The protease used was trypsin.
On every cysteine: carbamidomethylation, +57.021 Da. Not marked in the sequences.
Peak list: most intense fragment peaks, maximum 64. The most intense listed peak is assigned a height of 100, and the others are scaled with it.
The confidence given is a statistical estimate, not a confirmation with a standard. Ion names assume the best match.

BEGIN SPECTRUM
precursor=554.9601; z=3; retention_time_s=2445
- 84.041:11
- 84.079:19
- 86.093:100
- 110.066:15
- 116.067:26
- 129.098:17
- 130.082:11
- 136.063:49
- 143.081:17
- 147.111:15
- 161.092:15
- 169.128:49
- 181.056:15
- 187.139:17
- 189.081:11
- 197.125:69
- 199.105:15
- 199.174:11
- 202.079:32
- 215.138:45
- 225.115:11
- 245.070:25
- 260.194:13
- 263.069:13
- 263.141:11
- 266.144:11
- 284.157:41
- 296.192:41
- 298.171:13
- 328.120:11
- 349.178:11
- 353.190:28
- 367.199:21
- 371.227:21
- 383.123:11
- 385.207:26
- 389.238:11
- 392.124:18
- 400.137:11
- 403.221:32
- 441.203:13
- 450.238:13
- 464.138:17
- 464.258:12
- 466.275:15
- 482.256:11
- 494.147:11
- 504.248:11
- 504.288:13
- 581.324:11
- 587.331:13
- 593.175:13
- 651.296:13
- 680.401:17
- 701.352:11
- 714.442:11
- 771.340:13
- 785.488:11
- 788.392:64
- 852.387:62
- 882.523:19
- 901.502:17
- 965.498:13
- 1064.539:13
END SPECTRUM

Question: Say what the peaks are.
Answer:
| m/z | ion |
|---|---|
| 147.111 | y(1) +K |
| 260.194 | y(2) +I |
| 389.238 | y(3) +E |
| 504.248 | y(4) +D |
| 651.296 | y(5) +M(ox) |
| 852.387 | y(7) +SN |
| 965.498 | y(8) +I |
| 1064.539 | y(9) +V |
| 788.392 | y(14)^2 |
| 189.081 | b(2) +ST |
| 403.221 | b(4) +LT |
| 129.098 | y(1)-H2O |
| 130.082 | y(1)-NH3 |
| 371.227 | y(3)-H2O |
| 284.157 | b(3)-H2O |
| 385.207 | b(4)-H2O |
| 482.256 | b(5)-H2O |
| 581.324 | b(6)-H2O |
| 680.401 | b(7)-H2O |
| 161.092 | a(2) |
| 296.192 | PVV internal |
| 298.171 | TPV internal |
| 464.138 | SNM(ox)D internal |
| 84.041 | imm. E-H2O |
| 84.079 | imm. K-NH3 |
| 86.093 | imm. L/I |

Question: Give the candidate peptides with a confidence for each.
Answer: STLTPVVISNM(ox)DEIK (almost certain)